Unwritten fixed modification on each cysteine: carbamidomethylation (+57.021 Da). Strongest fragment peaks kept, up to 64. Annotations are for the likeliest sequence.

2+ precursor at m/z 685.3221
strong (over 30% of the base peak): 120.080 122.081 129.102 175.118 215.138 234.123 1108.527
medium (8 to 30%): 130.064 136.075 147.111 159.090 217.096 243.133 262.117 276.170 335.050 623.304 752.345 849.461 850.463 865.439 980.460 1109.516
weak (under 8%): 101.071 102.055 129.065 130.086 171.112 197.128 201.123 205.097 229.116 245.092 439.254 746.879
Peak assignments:
y1	175.118
y5	623.304
y6	752.345
y7	865.439
y8	980.460
y10	1108.527
b2	262.117
b2-NH3	245.092
a2	234.123
imm(E)	102.055
imm(F)	120.080
Likeliest peptide: NFGADLEFVSDR (confidence 0.99)
Modified residues: none
Formula: C60H88N16O21
Share of listed intensity explained: 40%
Neutral mass: 1368.630 Da
Residues whose order the peaks leave open: N1-F2, G3-A4, F8-D11

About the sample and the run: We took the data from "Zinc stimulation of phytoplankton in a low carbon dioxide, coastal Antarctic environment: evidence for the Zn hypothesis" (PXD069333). The sample: organism: marine phytoplankton community (marine metagenome); material: seawater particulate biomass on GFF filter; setting: coastal Antarctic surface ocean, shipboard incubation. Cleaved with trypsin. Source instrument: Orbitrap Fusion.